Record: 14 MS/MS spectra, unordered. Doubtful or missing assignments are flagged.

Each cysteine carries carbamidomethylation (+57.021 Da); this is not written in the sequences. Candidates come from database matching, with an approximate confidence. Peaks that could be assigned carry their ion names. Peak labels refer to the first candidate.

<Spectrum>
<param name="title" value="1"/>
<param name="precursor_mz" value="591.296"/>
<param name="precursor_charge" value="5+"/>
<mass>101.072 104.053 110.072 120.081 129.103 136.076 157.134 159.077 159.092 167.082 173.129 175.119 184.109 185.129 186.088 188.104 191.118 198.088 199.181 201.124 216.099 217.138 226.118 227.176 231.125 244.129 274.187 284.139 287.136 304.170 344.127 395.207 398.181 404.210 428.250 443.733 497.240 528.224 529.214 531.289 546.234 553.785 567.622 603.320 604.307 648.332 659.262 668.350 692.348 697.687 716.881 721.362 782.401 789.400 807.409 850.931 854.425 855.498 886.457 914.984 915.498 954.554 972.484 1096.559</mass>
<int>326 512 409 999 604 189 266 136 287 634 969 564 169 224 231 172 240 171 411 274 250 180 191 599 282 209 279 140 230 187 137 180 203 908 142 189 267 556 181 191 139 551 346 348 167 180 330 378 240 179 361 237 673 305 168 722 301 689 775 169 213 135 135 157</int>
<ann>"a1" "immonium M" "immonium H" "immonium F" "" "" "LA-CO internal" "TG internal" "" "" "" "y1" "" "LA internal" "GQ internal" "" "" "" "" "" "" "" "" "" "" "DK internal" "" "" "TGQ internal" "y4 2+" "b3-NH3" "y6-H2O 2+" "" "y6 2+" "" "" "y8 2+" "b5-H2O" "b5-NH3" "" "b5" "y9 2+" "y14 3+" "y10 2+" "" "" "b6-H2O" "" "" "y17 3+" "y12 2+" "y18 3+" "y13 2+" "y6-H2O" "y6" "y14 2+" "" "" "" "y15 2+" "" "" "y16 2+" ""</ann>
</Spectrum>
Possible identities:
* QMTGQMLAFDKHMNLVLADAEEFRR picked at isotope +1 - 0.99
Bonds covered: 14 of 24
Observed mass: 2951.444 Da (M+1 peak)

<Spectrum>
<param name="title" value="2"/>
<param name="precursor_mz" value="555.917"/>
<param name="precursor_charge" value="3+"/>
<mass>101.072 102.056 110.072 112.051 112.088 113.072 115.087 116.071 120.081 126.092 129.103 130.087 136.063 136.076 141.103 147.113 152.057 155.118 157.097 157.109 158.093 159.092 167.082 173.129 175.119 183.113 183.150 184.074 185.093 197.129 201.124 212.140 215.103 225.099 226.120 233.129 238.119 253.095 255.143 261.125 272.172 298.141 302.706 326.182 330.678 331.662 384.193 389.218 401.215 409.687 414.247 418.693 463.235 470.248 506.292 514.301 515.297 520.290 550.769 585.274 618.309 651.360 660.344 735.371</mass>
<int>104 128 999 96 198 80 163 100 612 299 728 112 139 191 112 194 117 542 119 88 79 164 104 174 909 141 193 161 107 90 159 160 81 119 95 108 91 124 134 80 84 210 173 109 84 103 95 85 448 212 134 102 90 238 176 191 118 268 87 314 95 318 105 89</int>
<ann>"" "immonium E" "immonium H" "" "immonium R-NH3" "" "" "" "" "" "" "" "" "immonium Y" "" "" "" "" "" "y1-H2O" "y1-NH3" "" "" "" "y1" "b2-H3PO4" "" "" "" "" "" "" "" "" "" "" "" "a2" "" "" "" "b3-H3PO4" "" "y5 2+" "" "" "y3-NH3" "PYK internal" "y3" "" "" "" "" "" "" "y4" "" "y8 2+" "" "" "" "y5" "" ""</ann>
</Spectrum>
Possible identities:
* S[Phospho]LDDDPYKHLPER picked at isotope +1 - 0.95
Bonds covered: 5 of 12
Observed mass: 1664.729 Da (M+1 peak)

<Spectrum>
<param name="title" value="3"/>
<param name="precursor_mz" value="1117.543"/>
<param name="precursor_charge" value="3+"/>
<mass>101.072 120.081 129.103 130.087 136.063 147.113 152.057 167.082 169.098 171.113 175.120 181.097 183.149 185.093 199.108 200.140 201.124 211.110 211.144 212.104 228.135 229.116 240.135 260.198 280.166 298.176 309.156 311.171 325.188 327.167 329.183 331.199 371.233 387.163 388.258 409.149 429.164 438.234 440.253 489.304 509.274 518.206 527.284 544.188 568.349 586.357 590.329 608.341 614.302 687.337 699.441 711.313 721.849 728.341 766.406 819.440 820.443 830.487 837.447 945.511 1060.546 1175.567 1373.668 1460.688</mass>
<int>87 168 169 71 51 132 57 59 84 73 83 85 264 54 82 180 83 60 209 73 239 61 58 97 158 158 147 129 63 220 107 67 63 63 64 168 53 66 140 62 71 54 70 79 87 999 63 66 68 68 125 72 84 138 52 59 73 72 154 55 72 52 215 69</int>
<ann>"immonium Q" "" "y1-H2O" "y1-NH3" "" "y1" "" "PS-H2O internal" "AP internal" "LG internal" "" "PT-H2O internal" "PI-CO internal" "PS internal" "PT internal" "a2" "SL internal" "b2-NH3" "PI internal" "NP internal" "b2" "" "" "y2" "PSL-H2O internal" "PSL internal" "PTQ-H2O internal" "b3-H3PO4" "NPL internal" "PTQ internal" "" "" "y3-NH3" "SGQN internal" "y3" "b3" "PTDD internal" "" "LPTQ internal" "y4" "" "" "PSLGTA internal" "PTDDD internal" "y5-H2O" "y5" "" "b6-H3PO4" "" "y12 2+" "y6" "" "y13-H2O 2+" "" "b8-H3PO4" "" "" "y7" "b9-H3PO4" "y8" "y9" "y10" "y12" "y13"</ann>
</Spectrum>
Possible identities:
* NIT[Phospho]PSLGTAPIM[Oxidation]SGQNPLSPTDDDMLPTQLK picked at isotope +2 - 0.35
* NITPSLGTAPIM[Oxidation]SGQNPLS[Phospho]PTDDDMLPTQLK picked at isotope +2 - 0.20
* NITPS[Phospho]LGTAPIM[Oxidation]SGQNPLSPTDDDMLPTQLK picked at isotope +2 - 0.15
* NITPSLGT[Phospho]APIM[Oxidation]SGQNPLSPTDDDMLPTQLK picked at isotope +2 - 0.10
Same sequence; the site is what is uncertain.
Observed mass: 3349.607 Da (M+2 peak)

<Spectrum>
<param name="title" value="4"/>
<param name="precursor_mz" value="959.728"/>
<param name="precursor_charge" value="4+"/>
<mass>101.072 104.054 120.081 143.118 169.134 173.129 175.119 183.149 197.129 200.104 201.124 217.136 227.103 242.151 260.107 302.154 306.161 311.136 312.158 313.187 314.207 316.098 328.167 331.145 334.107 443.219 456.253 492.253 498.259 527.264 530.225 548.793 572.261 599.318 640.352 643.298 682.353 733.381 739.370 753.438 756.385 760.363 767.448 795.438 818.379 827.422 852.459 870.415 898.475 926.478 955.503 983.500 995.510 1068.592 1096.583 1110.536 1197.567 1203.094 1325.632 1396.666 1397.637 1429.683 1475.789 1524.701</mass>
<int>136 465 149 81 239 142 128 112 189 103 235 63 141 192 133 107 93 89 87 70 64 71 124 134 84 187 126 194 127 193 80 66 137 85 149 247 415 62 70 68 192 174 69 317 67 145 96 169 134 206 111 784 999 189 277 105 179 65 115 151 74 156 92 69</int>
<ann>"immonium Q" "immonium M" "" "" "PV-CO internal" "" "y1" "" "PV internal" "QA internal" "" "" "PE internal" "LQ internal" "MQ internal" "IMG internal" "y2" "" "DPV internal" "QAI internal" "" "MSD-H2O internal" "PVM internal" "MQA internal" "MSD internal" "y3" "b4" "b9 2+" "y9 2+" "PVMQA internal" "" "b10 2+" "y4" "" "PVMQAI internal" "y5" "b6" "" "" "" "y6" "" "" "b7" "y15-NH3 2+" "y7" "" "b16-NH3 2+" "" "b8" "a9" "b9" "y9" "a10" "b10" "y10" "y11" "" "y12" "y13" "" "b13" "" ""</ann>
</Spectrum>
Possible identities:
* LARDPEIMGIMSDPVMQAILQQAQSDPAALAEHMR picked at isotope +2 - 0.95
Bonds covered: 19 of 34
Observed mass: 3834.883 Da (M+2 peak)

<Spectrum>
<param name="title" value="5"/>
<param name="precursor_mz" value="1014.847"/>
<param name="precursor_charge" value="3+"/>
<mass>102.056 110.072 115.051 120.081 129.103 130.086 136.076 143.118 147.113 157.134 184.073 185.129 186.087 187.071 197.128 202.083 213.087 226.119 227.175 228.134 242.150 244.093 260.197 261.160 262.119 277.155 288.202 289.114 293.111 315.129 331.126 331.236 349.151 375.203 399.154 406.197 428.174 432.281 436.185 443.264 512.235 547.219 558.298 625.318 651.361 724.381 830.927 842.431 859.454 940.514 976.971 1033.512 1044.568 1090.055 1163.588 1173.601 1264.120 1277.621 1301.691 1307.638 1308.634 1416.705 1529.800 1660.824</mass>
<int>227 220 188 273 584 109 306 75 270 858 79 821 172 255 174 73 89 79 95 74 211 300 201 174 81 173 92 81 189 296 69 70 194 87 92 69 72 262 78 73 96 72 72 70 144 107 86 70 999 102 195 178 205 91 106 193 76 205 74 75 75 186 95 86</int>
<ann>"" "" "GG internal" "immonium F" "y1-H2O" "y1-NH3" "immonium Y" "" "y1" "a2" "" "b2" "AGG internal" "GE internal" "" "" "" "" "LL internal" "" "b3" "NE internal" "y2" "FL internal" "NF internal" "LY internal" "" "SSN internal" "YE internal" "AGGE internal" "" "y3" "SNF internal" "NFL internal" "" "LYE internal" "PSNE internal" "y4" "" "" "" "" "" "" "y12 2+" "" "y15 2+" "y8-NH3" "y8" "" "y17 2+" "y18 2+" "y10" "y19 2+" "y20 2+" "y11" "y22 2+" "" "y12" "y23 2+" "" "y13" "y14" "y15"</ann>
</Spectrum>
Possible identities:
* LAGGESSNFLLYEMLDKEGKPSNETALK picked at isotope +1 - 0.99
Bonds covered: 19 of 27
Observed mass: 3041.519 Da (M+1 peak)

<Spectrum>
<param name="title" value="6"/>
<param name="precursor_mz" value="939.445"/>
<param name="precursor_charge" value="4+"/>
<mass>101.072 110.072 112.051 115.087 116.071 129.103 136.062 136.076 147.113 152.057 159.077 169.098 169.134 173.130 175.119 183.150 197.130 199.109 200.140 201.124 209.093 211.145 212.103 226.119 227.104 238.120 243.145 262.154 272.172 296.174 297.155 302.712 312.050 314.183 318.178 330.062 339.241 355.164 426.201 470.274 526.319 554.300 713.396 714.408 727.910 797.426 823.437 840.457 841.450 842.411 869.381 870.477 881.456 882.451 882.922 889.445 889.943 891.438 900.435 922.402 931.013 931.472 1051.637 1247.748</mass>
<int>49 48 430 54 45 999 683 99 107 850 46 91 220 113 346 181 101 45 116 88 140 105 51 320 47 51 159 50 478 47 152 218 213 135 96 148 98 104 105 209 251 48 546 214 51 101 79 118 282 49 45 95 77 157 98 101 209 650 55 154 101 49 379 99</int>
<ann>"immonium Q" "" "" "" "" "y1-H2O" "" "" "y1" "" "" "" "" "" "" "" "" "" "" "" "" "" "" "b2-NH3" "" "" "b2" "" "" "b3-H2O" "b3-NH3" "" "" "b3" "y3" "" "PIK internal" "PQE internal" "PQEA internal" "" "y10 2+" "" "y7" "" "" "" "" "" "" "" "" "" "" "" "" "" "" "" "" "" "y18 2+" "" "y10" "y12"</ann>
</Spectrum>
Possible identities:
* NKASATDS[Phospho]ANES[Phospho]ESAAAKPQEASTPVPIKPQAVNGK picked at isotope +1 - 0.05
* NKASATDS[Phospho]ANESES[Phospho]AAAKPQEASTPVPIKPQAVNGK picked at isotope +1 - 0.05
* NKASAT[Phospho]DSANES[Phospho]ESAAAKPQEASTPVPIKPQAVNGK picked at isotope +1 - 0.05
* NKASAT[Phospho]DSANESES[Phospho]AAAKPQEASTPVPIKPQAVNGK picked at isotope +1 - 0.05
Same sequence; the site is what is uncertain.
Observed mass: 3753.751 Da (M+1 peak)

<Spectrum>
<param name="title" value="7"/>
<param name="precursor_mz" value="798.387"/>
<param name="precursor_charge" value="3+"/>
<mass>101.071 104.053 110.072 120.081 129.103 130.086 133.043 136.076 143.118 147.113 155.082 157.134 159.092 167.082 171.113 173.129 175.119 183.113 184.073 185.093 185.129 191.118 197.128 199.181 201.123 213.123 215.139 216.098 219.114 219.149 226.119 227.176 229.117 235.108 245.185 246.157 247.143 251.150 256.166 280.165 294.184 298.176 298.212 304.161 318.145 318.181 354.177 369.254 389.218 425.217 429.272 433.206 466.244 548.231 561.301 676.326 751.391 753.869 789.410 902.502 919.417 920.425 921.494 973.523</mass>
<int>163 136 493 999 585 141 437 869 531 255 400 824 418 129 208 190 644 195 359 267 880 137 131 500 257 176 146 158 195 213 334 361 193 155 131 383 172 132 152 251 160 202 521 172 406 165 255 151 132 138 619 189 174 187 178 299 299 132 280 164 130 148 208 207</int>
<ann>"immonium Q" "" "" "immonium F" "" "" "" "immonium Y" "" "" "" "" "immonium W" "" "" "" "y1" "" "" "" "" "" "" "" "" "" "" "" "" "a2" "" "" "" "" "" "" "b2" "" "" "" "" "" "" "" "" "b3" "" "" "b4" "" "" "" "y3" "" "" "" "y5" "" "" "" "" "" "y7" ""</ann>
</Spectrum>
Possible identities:
* VFAAWGNPQN[Deamidated]GEAQGIWVYQR picked at isotope +1 - 0.45
* VFAAWGN[Deamidated]PQNGEAQGIWVYQR picked at isotope +1 - 0.10
Observed mass: 2392.139 Da (M+1 peak)

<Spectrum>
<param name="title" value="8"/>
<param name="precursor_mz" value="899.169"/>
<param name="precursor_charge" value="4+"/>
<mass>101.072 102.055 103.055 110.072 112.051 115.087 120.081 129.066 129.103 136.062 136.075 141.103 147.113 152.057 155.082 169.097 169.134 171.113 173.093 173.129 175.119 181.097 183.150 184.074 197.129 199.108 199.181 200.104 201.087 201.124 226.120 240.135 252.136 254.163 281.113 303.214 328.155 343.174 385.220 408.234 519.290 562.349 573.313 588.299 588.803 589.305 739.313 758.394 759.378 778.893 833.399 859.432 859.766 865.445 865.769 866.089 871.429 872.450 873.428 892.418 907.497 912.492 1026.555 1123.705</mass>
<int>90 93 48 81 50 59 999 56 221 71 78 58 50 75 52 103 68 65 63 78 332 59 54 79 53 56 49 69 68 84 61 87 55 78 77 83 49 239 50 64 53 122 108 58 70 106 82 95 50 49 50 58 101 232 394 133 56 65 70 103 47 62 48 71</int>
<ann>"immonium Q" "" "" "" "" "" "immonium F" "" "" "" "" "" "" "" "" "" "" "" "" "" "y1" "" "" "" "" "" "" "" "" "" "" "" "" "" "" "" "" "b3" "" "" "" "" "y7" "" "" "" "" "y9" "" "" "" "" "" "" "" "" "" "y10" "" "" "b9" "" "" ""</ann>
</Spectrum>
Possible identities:
* RADPPLSLGCFQDPATLFS[Phospho]PGGDAGLNGQGGAGGVR picked at isotope +1 - 0.25
* RADPPLSLGCFQDPAT[Phospho]LFSPGGDAGLN[Deamidated]GQGGAGGVR - 0.20
* RADPPLS[Phospho]LGCFQDPATLFSPGGDAGLNGQGGAGGVR picked at isotope +1 - 0.05
Observed mass: 3592.647 Da (M+1 peak)

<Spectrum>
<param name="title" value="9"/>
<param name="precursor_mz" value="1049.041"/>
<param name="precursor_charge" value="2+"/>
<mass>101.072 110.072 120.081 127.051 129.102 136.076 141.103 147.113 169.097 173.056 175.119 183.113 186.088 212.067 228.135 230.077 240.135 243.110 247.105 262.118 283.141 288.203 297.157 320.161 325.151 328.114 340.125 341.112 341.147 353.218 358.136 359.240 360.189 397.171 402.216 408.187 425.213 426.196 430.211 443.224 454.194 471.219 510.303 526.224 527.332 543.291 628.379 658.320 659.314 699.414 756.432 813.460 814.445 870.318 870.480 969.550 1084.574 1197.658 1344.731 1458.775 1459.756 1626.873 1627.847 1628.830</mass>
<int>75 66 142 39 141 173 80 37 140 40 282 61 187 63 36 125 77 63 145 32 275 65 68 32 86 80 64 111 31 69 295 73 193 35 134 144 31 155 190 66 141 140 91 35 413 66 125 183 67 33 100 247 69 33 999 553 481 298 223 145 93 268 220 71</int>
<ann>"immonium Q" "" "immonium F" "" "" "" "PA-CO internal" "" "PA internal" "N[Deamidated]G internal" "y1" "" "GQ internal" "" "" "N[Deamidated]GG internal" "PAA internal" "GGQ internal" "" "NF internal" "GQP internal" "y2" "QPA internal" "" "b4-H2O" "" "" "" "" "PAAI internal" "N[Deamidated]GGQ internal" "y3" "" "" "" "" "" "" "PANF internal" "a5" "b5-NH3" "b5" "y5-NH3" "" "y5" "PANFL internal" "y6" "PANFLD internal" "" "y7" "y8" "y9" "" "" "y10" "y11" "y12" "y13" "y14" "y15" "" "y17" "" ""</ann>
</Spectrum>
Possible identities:
* LN[Deamidated]GGQPANFLDVGGGATPAAIR - 0.80
* LNGGQ[Deamidated]PANFLDVGGGATPAAIR - 0.15
Same sequence; the site is what is uncertain.
Observed mass: 2096.067 Da

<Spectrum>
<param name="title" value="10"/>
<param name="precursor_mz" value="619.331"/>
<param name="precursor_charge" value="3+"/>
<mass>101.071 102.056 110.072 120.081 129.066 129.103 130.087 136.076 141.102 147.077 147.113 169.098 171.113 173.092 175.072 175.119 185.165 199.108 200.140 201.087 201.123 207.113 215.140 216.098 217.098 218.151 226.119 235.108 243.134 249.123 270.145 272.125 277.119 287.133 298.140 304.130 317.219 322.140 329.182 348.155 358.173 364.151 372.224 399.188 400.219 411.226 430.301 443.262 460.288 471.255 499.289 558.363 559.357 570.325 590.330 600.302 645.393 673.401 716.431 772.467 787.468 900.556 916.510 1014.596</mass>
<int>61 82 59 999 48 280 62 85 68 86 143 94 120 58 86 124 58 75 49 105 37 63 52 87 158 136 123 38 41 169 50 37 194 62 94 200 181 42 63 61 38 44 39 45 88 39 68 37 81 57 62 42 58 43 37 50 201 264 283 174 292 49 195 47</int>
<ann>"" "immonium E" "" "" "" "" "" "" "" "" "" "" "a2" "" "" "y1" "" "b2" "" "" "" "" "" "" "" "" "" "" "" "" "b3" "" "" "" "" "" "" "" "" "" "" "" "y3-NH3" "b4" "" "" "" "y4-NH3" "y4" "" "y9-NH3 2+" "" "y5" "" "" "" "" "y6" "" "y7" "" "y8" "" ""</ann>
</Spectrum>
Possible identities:
* TPAEIEEANKVNVATLR picked at isotope +1 - 0.65
* TPAEIEEAN[Deamidated]KVNVATLR - 0.35
The extra dalton could be deamidation or an isotope peak.
Observed mass: 1854.971 Da (M+1 peak)

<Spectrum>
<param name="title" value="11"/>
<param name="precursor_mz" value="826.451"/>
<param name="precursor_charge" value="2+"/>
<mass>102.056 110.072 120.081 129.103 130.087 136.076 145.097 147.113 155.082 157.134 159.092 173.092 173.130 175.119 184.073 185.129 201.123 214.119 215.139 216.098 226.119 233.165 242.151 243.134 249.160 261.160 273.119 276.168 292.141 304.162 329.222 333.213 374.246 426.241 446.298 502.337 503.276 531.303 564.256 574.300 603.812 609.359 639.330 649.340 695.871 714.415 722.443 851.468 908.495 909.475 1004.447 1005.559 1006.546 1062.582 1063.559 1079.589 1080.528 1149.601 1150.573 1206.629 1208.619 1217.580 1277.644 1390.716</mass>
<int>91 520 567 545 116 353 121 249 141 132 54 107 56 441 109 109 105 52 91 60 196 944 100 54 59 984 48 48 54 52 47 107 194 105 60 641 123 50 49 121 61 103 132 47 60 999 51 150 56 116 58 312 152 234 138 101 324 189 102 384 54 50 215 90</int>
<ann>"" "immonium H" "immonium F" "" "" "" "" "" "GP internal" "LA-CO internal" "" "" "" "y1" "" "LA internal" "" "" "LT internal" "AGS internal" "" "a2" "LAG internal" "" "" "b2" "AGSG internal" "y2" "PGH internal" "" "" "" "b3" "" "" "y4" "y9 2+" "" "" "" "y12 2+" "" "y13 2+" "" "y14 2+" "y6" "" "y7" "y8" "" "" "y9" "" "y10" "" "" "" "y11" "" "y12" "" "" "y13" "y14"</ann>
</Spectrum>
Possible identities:
* IFLAGSGPGHPDLLTR picked at isotope +1 - 0.99
Bonds covered: 12 of 15
Observed mass: 1650.887 Da (M+1 peak)

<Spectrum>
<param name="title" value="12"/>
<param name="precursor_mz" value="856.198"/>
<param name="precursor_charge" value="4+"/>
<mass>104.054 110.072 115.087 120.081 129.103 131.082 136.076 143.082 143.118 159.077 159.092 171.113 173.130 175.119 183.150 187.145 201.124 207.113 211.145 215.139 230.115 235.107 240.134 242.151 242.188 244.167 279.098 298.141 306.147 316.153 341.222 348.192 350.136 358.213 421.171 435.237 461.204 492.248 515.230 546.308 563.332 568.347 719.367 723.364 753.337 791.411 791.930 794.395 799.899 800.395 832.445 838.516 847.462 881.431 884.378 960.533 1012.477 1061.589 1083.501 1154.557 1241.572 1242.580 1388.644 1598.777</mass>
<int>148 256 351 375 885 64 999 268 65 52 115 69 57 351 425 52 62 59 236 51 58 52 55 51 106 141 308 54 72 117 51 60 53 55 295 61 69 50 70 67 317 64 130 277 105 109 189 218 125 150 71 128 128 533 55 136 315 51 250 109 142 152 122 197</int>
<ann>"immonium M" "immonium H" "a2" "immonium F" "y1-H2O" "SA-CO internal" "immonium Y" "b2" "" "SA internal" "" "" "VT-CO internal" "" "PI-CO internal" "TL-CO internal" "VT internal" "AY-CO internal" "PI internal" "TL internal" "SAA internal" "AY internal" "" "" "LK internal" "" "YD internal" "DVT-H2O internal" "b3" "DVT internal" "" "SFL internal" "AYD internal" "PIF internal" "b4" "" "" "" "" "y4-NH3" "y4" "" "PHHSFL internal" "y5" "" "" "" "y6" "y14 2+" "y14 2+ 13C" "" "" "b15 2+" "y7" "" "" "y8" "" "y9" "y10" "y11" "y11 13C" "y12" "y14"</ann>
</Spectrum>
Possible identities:
* AAYDVTLKPHHSFLIKPIFSAAMSACPYRK picked at isotope +2 - 0.90
Bonds covered: 14 of 29
Observed mass: 3420.763 Da (M+2 peak)

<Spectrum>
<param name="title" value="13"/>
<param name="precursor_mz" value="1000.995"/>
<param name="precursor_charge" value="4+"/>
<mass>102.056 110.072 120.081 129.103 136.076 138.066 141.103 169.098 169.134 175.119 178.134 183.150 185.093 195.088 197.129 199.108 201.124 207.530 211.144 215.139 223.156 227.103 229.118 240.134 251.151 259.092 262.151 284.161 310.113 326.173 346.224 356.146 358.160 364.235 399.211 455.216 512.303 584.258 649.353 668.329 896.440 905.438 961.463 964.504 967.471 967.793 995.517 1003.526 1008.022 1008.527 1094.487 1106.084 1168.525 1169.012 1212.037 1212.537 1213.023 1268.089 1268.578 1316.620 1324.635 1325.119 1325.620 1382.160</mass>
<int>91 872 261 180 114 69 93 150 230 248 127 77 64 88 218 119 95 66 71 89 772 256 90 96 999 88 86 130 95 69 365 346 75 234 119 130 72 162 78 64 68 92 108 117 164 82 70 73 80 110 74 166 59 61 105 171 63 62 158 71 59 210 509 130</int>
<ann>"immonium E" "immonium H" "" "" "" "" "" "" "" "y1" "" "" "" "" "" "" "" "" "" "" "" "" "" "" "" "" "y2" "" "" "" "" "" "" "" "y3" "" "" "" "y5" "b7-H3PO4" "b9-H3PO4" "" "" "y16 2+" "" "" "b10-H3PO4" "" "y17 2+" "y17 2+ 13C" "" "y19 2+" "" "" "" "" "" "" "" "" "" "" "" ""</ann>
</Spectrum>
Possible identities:
* SAS[Phospho]PTIEEVVPEEVELPVSPVEQVDIEQLQHLHSR picked at isotope +1 - 0.45
* S[Phospho]ASPTIEEVVPEEVELPVSPVEQVDIEQLQHLHSR picked at isotope +1 - 0.30
* SASPT[Phospho]IEEVVPEEVELPVSPVEQVDIEQLQHLHSR picked at isotope +1 - 0.10
Same sequence; the site is what is uncertain.
Observed mass: 3999.951 Da (M+1 peak)

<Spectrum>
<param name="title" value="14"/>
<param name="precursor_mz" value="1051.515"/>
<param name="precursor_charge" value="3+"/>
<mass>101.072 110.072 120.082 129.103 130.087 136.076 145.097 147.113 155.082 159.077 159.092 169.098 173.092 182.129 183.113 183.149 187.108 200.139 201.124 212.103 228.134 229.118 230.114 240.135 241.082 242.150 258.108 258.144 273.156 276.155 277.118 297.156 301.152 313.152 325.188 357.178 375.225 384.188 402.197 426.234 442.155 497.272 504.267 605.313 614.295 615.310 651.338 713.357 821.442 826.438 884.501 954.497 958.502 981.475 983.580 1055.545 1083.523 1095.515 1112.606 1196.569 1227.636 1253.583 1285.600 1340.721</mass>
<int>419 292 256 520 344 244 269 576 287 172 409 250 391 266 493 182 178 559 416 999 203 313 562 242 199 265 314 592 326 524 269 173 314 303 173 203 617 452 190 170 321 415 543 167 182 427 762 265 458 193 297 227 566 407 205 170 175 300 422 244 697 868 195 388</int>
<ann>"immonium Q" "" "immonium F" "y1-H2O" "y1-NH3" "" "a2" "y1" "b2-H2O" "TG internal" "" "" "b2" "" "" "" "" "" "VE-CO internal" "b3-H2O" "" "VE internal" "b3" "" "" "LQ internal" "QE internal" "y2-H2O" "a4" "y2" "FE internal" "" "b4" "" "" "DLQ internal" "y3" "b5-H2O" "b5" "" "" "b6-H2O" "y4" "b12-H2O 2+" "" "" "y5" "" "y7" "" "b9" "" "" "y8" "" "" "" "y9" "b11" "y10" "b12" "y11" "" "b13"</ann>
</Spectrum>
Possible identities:
* ATGATIVNRVEDLQESDVGTNCGLFEVEK picked at isotope +1 - 0.98
Bonds covered: 18 of 28
Observed mass: 3151.523 Da (M+1 peak)

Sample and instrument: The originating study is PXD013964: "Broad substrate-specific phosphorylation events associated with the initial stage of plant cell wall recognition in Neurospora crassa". Derived from Neurospora crassa. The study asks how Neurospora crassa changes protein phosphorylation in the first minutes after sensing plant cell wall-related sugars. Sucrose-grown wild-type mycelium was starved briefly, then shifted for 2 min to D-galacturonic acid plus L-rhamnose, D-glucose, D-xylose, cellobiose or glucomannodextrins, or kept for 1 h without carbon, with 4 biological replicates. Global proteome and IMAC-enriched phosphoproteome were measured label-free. Protein digestion was performed with trypsin. Note that the instrument was Q Exactive.